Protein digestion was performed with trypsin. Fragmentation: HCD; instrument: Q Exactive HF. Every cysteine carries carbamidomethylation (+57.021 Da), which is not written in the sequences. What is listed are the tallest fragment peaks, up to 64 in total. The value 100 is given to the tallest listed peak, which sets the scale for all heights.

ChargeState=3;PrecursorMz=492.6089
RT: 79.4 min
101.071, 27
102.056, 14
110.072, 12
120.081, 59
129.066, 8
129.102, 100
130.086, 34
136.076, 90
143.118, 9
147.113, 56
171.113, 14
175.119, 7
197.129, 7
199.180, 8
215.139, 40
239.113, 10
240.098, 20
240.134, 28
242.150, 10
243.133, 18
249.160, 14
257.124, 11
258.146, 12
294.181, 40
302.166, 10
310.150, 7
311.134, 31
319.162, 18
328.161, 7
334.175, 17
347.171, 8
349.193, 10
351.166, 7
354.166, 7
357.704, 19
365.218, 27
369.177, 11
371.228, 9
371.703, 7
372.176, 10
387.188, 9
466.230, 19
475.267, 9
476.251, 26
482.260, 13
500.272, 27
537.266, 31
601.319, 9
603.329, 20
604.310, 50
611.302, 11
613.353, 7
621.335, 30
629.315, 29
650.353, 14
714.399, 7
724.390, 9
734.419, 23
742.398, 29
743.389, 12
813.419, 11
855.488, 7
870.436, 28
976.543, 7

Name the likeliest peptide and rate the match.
{"LEKEELLQQAFK": "99%"}

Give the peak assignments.
Q immonium: 101.071
E immonium: 102.056
F immonium: 120.081
y1-H2O: 129.102
y1-NH3: 130.086
y1: 147.113
a2: 215.139
internal-EK-H2O: 240.134
internal-LQ: 242.150
b2: 243.133
internal-QQ: 257.124
internal-EK: 258.146
y2: 294.181
internal-QQA: 328.161
internal-QAF: 347.171
internal-EEL-H2O: 354.166
y3: 365.218
internal-EKE-H2O: 369.177
b3: 371.228
b6++: 371.703
internal-EEL: 372.176
internal-EKE: 387.188
y4-H2O: 475.267
y4-NH3: 476.251
b4-H2O: 482.260
b4: 500.272
a5: 601.319
y5-NH3: 604.310
b5-H2O: 611.302
y5: 621.335
b5: 629.315
a6: 714.399
b6-H2O: 724.390
y6: 734.419
b6: 742.398
b7: 855.488
y8: 976.543

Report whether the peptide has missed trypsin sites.
missed=1; after K3.

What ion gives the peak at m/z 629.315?
That peak, m/z 629.315, is b5: the first 5 residues (LEKEE), charge 1+.

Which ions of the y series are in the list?
y1, y2, y3, y5, y6 and y8.

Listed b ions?
b2, b3, b4, b5, b6 and b7.